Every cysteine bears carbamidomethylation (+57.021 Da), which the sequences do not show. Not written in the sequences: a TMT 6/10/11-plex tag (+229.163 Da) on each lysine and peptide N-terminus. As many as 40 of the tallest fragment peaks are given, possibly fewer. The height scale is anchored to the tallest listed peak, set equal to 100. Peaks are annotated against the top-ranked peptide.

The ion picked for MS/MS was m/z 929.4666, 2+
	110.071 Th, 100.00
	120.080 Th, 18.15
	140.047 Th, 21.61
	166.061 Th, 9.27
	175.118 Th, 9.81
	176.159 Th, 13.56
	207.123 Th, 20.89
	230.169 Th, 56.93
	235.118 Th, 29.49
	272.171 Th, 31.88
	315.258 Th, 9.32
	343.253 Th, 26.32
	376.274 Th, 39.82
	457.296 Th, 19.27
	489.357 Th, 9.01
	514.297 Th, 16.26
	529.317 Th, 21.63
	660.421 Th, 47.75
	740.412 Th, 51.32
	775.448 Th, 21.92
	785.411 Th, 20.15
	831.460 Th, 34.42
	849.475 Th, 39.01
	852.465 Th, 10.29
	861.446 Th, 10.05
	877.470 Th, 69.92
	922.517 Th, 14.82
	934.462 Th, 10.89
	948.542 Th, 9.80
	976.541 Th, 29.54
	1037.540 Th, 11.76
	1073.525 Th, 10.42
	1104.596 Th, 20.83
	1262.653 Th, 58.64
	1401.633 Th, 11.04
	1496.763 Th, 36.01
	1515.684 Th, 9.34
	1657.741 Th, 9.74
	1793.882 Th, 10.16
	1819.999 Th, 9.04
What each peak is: 175.118 is y1 | 272.171 is y2 | 514.297 is y4 | 785.411 is y7 | 1401.633 is y12 | 1515.684 is y13 | 343.253 is b1 | 457.296 is b2 | 861.446 is b5 | 1073.525 is b7 | 315.258 is a1 | 120.080 is F immonium | 230.169 is whole tag
Likeliest peptide: LNPFCPDGVDLEPR
Assignment confidence: 0.90
PTMs: only the fixed ones
Precursor error: -5.8 ppm
From protein: Uncharacterized protein (NEMVEDRAFT_v1g199871, A7RNV2)
Residues: 221-234
Species: Nematostella vectensis

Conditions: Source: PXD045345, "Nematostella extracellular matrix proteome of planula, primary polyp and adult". Taxonomy: Nematostella vectensis. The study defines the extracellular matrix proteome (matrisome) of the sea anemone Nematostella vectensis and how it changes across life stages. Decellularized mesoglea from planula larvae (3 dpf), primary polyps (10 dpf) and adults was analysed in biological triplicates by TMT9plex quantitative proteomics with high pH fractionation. Sample conditions: material: decellularized mesoglea (extracellular matrix). Proteins were subjected to digestion with trypsin. Source instrument: Q Exactive.